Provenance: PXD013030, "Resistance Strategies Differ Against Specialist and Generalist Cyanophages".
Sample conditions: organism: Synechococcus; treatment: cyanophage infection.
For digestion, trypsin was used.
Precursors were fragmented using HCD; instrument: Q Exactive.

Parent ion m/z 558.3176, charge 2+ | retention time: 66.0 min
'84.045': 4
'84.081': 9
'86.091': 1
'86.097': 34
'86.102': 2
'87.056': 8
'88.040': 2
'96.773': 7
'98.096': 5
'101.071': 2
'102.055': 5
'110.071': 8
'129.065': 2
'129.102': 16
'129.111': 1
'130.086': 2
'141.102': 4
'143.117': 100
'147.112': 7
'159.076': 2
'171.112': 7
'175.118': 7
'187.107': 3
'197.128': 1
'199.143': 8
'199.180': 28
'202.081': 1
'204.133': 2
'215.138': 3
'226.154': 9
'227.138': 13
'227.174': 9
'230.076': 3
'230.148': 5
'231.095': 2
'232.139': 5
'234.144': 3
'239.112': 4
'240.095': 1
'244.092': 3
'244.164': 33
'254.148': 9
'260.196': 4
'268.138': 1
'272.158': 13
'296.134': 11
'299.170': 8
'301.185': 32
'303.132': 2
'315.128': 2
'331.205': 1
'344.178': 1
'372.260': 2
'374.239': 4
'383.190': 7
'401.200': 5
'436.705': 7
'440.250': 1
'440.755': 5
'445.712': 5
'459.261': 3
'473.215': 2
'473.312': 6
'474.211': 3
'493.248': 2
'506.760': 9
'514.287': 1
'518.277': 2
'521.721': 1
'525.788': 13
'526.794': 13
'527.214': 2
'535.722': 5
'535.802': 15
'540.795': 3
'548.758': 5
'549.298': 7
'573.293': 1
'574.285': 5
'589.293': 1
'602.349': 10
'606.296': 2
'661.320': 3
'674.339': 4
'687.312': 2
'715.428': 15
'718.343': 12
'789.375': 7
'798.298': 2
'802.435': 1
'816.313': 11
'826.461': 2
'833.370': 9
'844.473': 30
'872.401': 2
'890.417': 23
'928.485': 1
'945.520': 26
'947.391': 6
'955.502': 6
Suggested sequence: [Carbamidomethyl]-LTELETKPK
Confidence in the match: 85%
PTMs: carbamidomethylation on the N-terminus | Elemental formula: C49H86N12O17 | Theoretical neutral mass: 1114.6234 Da | Backbone bonds with an ion: 8 of 8 | Precursor neutral mass: 1114.621 Da
Peak labels:
  84.045 immonium E-H2O
  84.081 immonium K-NH3
  86.097 immonium L/I
  102.055 immonium E
  129.102 y1-H2O
  130.086 y1-NH3
  143.117 a1
  147.112 y1
  171.112 b1
  226.154 y2-H2O
  227.138 y2-NH3
  230.148 int TK
  231.095 int TE
  244.164 y2
  254.148 b2-H2O
  272.158 b2
  344.178 int TEL
  372.260 y3
  383.190 b3-H2O
  401.200 b3
  473.312 y4
  514.287 b4
  602.349 y5
  715.428 y6
  826.461 y7-H2O
  844.473 y7
  928.485 y8-NH3
  945.520 y8